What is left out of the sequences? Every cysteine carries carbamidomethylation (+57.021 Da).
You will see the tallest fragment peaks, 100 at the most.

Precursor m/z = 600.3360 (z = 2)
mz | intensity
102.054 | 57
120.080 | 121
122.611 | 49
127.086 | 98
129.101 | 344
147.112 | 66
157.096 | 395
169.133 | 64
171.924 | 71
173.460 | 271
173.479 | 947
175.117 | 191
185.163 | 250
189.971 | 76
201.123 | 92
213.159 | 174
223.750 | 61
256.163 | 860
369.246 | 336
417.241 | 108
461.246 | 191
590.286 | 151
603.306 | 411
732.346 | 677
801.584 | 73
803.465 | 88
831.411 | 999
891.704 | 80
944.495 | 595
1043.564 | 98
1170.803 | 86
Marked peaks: {"immonium E": 102.054, "a1": 129.101, "b1": 157.096, "y1": 175.117, "int(VI-CO)": 185.163, "int(VI)": 213.159, "b2": 256.163, "b3": 369.246, "y3": 417.241, "y5": 603.306, "y6": 732.346, "y7": 831.411, "y8": 944.495, "y9": 1043.564}
ID: (carb)-LVIVEGELER [probable, 90%]
Monoisotopic mass: 1198.6558 Da; Share of listed intensity explained: 68%; Observed mass: 1198.657 Da

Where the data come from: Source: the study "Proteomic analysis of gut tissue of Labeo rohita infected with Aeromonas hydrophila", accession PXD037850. Sample: Labeo rohita. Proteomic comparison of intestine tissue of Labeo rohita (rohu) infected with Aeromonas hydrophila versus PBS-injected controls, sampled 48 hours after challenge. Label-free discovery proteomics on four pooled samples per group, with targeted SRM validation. Sample details: material: intestine tissue; treatment: vehicle (PBS injection); time: 48 hours post infection. Proteolytic enzyme: trypsin. Tandem mass spectra were obtained on Orbitrap Fusion by means of HCD fragmentation.